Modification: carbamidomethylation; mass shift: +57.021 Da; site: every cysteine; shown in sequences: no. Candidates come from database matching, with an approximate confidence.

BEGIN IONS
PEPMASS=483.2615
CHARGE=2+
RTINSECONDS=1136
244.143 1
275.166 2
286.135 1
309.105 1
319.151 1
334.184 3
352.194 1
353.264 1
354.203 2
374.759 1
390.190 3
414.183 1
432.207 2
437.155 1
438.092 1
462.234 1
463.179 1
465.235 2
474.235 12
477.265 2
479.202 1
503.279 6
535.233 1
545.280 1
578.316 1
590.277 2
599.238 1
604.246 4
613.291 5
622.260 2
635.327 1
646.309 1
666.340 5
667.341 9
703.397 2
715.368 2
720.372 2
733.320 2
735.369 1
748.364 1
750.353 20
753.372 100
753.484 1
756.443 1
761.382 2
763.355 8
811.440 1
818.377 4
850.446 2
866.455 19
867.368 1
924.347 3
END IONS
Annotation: 275.166 y3 +AGK | 503.279 y5 +ID | 666.340 y6 +Y | 753.372 y7 +S | 866.455 y8 +L | 477.265 LSYI internal
Top hit: VLSYIDAGK, 99%
Elemental formula: C44H72N10O14; Error: -15.0 ppm; Matched intensity: 53%; Cleavages seen: 5 of 8; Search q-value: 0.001; Protein match: aldehyde dehydrogenase (NAD(+)) (PDIGIT_LOCUS9962, A0A9W4UIK8); Position in protein: 395-403; Organism: Periconia digitata; Observed mass: 964.508 Da; Order not fixed by the main ion series: I5-D6, A7-K9
Likely also present: TIHFFGDK [z=2] - 352.194 b3 | 613.291 y5 | 750.353 y6 | 818.377 b7

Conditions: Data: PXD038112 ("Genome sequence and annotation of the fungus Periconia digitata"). The sample material stems from Periconia digitata. The sample: strain: Y3 (CNCM I-4278); material: mycelium. Digestion protease: trypsin. Data were collected on timsTOF Pro.